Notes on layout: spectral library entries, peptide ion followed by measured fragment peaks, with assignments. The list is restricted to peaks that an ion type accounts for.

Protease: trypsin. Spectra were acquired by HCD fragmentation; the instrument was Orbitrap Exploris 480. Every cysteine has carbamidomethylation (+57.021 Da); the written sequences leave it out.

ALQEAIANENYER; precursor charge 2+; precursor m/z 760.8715
(1336.6135 | 89) "y11"
(1320.5875 | 76) "y11-NH3 isotope"
(1319.5773 | 63) "y11-NH3"
(1208.5543 | 430) "y10"
(1079.5126 | 523) "y9"
(1008.4734 | 602) "y8"
(895.3891 | 1000) "y7"
(878.3652 | 74) "y7-NH3"
(824.3528 | 406) "y6"
(710.3088 | 99) "y5"
(659.8036 | 189) "y11-H2O++"
(626.3489 | 66) "b6"
(513.2664 | 257) "b5"
(496.2407 | 78) "b5-NH3"
(485.2710 | 58) "a5"
(442.2291 | 179) "b4"
(425.2039 | 71) "b4-NH3"
(329.1451 | 181) "QEA internal"
(313.1865 | 195) "b3"
(258.1082 | 204) "QE internal"
(242.1494 | 80) "LQ internal"
(185.1282 | 195) "b2"
(175.1187 | 138) "y1"
(157.1333 | 306) "a2"
(101.0708 | 412) "imm Q"
Posterior probability: 99%

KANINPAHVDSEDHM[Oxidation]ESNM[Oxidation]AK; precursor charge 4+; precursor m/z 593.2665
(831.3239 | 190) "y14++"
(799.3287 | 213) "y14-CH4SO++"
(778.3389 | 116) "y7-CH4SO"
(762.8007 | 236) "y13++"
(747.9879 | 107) "y20+++"
(730.8005 | 186) "y13-CH4SO++"
(713.2677 | 189) "y12++"
(709.4011 | 317) "b7"
(696.3286 | 217) "b13++"
(695.3019 | 123) "y6"
(681.2665 | 139) "y12-CH4SO++"
(589.2610 | 328) "parent-NH3++++ isotope"
(589.0112 | 240) "parent-NH3++++"
(588.7641 | 111) "parent-H2O++++"
(577.5171 | 706) "parent-CH4SO++++ isotope"
(577.2675 | 720) "parent-CH4SO++++"
(554.5565 | 133) "y14+++"
(541.3109 | 268) "b5"
(524.2825 | 162) "b5-NH3"
(510.2448 | 175) "b14+++"
(423.7322 | 293) "b8++"
(200.1390 | 130) "b2"
(147.1124 | 151) "y1"
(129.1021 | 1000) "y1-H2O"
(110.0712 | 659) "imm H"
Posterior probability: 99%

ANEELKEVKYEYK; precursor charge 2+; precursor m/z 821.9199
(1333.6637 | 446) "b11"
(1199.6683 | 370) "y9"
(1086.5840 | 664) "y8"
(958.4884 | 582) "y7"
(913.4617 | 407) "b8"
(829.4461 | 307) "y6"
(814.4009 | 602) "b7"
(813.4108 | 969) "parent-NH3++"
(812.9111 | 474) "parent-H2O++"
(786.3987 | 225) "y12++"
(730.3752 | 370) "y5"
(729.8796 | 236) "y11++ isotope"
(729.3781 | 229) "y11++"
(602.2812 | 424) "y4"
(557.2564 | 236) "b5"
(444.1717 | 527) "b4"
(439.2180 | 221) "y3"
(315.1294 | 338) "b3"
(310.1757 | 1000) "y2"
(186.0871 | 661) "b2"
(147.1126 | 480) "y1"
(136.0754 | 184) "imm Y"
(129.1021 | 695) "y1-H2O"
Posterior probability: 99%

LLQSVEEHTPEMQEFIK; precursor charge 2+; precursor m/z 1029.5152
(1703.8075 | 108) "y14"
(1517.6908 | 223) "y12"
(1388.6599 | 163) "y11"
(1259.6066 | 266) "y10"
(1122.5497 | 287) "y9"
(1037.5239 | 334) "b9"
(1021.5025 | 1000) "y8"
(1021.0123 | 610) "parent-H2O++ isotope"
(1020.5105 | 396) "parent-H2O++"
(936.4792 | 197) "b8"
(916.9305 | 191) "y15++ isotope"
(916.4311 | 150) "y15++"
(907.9232 | 173) "y15-NH3++"
(907.4307 | 99) "y7-NH3"
(852.9012 | 116) "y14++ isotope"
(852.3956 | 95) "y14++"
(826.3848 | 168) "b14++"
(795.4050 | 103) "y6"
(536.3089 | 112) "y4"
(523.3268 | 89) "b5-H2O"
(442.2672 | 97) "b4"
(424.2545 | 106) "b4-H2O"
(407.2649 | 146) "y3"
(355.2342 | 137) "b3"
(260.1965 | 153) "y2"
(227.1754 | 106) "b2"
(199.1805 | 134) "a2"
(147.1128 | 204) "y1"
(129.1022 | 139) "y1-H2O"
(101.0708 | 212) "imm Q"
Posterior probability: 99%

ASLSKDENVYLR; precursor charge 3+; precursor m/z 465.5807
(1123.5710 | 185) "y9"
(908.4460 | 809) "y7"
(845.3956 | 186) "b8"
(793.4200 | 214) "y6"
(664.3777 | 169) "y5"
(662.3501 | 526) "y11++"
(619.3375 | 674) "y10++ isotope"
(618.8324 | 479) "y10++"
(562.2904 | 1000) "y9++"
(550.3355 | 269) "y4"
(518.7739 | 369) "y8++"
(451.2660 | 908) "y3"
(288.2019 | 279) "y2"
(175.1190 | 414) "y1"
(159.0763 | 493) "b2"
(136.0759 | 244) "imm Y"
(131.0813 | 604) "a2"
Posterior probability: 99%

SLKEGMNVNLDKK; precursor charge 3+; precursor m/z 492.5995
(760.3635 | 125) "b7"
(742.3553 | 82) "b7-H2O"
(638.3410 | 140) "y11++"
(617.3618 | 178) "y5"
(503.3214 | 72) "y4"
(275.2075 | 124) "y2"
(201.1230 | 91) "b2"
(173.1284 | 307) "a2"
(147.1127 | 230) "y1"
(130.0865 | 103) "y1-NH3"
(129.1022 | 1000) "y1-H2O"
(102.0550 | 137) "imm E"
Posterior probability: 99%